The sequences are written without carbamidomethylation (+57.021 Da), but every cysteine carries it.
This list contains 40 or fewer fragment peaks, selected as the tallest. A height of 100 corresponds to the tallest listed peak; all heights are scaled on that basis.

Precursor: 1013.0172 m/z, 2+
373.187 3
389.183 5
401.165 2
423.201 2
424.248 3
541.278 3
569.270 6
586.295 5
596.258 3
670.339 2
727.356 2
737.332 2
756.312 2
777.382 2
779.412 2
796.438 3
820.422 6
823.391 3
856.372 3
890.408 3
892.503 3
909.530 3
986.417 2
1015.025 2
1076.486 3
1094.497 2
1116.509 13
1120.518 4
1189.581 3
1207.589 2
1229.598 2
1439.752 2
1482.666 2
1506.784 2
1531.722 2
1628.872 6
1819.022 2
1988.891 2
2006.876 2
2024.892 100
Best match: GPAFVNPLIPENKEEEEL
Conf.: high, 90%
Other candidates: nothing close
Formula: C91H141N21O31 | Monoisotopic mass: 2024.0102 Da | Precursor mass error: +4.7 ppm | Share of listed intensity explained: 23% | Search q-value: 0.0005 | Protein match: Acyl-coenzyme A thioesterase 9, mitochondrial (Acot9, Q9R0X4) | Position in protein: 212-229
Annotation: b4 373.187; b6-NH3 569.270; b6 586.295; y13++ 777.382; b8-NH3 779.412; b8 796.438; y7 890.408; b9-NH3 892.503; b9 909.530; y9 1116.509; y10 1229.598; y12 1439.752; b14 1506.784

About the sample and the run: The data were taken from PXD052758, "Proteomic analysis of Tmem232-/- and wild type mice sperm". Sample species: Mus musculus. Conditions of this sample: material: sperm from caudal epididymis; time: 8 weeks old; multiplexed genotypes: Tmem232 knockout and wild type. The proteins were cleaved with trypsin. Spectrometer: timsTOF Pro. Peaks come from MaxQuant's processed lists, in which most multiply charged fragments are given as 1+.